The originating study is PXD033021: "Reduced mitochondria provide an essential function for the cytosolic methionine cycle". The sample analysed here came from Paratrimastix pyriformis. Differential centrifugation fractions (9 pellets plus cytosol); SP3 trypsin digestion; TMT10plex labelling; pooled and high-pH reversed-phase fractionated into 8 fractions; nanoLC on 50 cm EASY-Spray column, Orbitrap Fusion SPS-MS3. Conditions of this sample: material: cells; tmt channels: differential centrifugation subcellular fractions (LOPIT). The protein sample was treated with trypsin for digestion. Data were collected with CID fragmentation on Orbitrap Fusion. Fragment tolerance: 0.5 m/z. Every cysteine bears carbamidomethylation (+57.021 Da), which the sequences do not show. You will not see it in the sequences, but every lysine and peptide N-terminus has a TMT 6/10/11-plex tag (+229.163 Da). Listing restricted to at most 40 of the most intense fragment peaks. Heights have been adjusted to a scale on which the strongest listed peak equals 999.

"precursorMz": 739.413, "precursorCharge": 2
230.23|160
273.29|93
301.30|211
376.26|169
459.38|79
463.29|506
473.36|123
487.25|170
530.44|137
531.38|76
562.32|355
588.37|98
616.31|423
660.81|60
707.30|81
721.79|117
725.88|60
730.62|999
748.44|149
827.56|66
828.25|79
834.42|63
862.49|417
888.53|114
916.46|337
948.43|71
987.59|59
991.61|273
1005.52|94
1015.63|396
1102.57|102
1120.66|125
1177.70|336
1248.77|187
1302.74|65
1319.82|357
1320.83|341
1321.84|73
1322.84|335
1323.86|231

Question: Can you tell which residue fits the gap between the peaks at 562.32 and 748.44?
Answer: The distance between the peaks is 186.12, which fits the residue mass of tryptophan (W), 186.08.

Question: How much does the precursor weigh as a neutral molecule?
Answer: It comes to 1476.811 Da, via (m/z − 1.00728) × 2.

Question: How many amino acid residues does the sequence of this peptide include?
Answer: The peptide is 8 residues long.

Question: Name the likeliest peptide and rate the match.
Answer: AWENWVSK
Match confidence: 99%

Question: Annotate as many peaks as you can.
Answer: {"730.62": "p-H2O++", "463.29": "y2", "616.31": "b3", "862.49": "y5", "1015.63": "b6", "562.32": "y3", "916.46": "b5", "1177.70": "y7", "991.61": "y6", "301.30": "b1", "487.25": "b2", "376.26": "y1", "748.44": "y4", "888.53": "a5", "1102.57": "b7", "588.37": "a3", "273.29": "a1", "459.38": "a2", "987.59": "a6"}